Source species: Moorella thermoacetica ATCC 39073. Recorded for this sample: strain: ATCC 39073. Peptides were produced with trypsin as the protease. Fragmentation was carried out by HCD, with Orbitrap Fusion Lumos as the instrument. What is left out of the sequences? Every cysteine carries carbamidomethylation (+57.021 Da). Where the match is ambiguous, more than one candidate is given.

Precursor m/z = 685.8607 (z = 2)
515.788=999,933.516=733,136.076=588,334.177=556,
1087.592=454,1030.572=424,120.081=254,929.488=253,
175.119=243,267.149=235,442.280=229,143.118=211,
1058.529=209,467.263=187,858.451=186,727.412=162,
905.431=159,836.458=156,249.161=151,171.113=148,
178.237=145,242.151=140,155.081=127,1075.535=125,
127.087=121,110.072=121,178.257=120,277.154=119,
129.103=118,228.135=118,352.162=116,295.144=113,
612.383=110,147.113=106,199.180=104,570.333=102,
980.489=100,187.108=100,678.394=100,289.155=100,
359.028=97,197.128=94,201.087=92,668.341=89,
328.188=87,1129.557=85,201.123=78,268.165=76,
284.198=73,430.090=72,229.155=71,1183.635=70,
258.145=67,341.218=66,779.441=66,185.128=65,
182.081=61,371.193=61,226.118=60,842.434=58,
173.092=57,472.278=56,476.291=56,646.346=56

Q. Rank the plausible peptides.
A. AGLAEAMDAVPGIR 99%

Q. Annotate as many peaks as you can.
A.
ion	m/z
y9+	929.488
y1+	175.119
y4+	442.280
y10+	1058.529
y8+	858.451
y7+	727.412
b3+	242.151
y6+	612.383
y11+	1129.557

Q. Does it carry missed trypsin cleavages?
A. None.

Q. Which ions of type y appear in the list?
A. y1, y4, y6, y7, y8, y9, y10 and y11.

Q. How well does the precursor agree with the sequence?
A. Using the theoretical m/z of 685.8585, one obtains an error of +3.3 ppm.